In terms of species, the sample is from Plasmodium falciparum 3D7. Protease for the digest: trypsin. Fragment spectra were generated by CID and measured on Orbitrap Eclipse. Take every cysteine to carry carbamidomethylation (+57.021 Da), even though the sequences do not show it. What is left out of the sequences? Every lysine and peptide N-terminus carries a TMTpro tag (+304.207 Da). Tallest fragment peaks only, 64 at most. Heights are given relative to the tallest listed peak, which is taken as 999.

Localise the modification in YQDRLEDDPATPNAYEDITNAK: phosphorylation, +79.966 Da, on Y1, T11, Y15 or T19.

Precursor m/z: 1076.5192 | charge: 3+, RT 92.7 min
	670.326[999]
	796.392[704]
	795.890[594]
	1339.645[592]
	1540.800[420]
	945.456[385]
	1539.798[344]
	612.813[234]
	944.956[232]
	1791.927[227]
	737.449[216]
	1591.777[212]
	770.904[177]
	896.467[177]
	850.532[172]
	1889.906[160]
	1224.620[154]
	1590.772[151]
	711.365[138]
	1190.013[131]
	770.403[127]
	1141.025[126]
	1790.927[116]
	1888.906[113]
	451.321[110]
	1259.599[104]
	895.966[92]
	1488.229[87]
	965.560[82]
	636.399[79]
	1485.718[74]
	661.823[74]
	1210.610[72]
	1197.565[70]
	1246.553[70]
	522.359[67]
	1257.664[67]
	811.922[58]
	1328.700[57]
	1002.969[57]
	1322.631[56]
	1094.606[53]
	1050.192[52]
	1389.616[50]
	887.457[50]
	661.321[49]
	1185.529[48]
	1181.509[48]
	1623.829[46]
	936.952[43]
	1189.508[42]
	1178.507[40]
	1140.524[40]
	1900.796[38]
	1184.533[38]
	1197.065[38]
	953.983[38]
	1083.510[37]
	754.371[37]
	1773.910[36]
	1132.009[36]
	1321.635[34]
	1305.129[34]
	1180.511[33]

The site that agrees with y11^2 at 770.403, y8 at 1257.664 and y11 at 1539.798 is T11 and not Y15. On the basis of y4 at 737.449, y5 at 850.532 and y11 at 1539.798, the site that fits is T11, not T19. There is a fit between b7^2 at 612.813, b8^2 at 670.326 and b8 at 1339.645 and T11, and none between b7^2 at 612.813, b8^2 at 670.326 and b8 at 1339.645 and Y1. The peptide is YQDRLEDDPAT[Phospho]PNAYEDITNAK, with the modification on T11.

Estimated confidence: 0.99
Peaks accounted for: 670.326 -> b8^2; 796.392 -> b11-98^2+i; 795.890 -> b11-98^2; 1339.645 -> b8; 1540.800 -> y11+i; 945.456 -> y14^2+i; 1539.798 -> y11; 612.813 -> b7^2; 944.956 -> y14^2; 1791.927 -> y14-98+i; 737.449 -> y4; 1591.777 -> b11-98+i; 770.904 -> y11^2+i; 896.467 -> y14-98^2+i; 850.532 -> y5; 1889.906 -> y14+i; 1224.620 -> b7; 1590.772 -> b11-98; 711.365 -> b3; 770.403 -> y11^2; 1790.927 -> y14-98; 1888.906 -> y14; 451.321 -> y1; 895.966 -> y14-98^2; 965.560 -> y6; 636.399 -> y3; 661.823 -> b8-18^2+i; 1197.565 -> b18-98^2+i; 522.359 -> y2; 1257.664 -> y8; 811.922 -> y12-98^2; 1328.700 -> y9; 1322.631 -> b8-17; 1094.606 -> y7; 661.321 -> b8-18^2; 936.952 -> b14-98^2; 1189.508 -> b17^2; 1140.524 -> b17-98^2; 1197.065 -> b18-98^2; 754.371 -> b10^2; 1321.635 -> b8-18; 1180.511 -> b17-18^2